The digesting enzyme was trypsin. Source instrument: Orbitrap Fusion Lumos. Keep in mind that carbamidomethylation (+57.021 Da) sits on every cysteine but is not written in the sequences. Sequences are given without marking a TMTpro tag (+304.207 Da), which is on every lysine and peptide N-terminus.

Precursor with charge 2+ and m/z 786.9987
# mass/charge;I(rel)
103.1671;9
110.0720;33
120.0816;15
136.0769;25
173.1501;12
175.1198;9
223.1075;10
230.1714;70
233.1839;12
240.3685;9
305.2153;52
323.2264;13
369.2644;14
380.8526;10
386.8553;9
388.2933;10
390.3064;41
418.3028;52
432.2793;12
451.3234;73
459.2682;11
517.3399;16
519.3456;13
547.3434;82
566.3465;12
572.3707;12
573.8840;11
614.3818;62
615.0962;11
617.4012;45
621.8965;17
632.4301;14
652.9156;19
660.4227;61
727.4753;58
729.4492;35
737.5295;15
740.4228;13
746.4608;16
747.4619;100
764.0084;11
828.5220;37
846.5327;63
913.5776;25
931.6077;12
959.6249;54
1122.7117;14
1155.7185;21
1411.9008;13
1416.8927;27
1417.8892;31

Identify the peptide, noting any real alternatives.
LELSVLYK
Estimated confidence: 99%

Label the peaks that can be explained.
451.32 y1, 614.38 y2, 727.48 y3, 913.58 y5, 1155.72 y7, 418.30 b1, 547.34 b2, 660.42 b3, 747.46 b4, 846.53 b5, 959.62 b6, 729.45 b4-H2O, 828.52 b5-H2O, 390.31 a1, 519.35 a2, 632.43 a3, 136.08 Y immonium, 305.22 tag ion

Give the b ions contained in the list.
b1, b2, b3, b4, b5 and b6.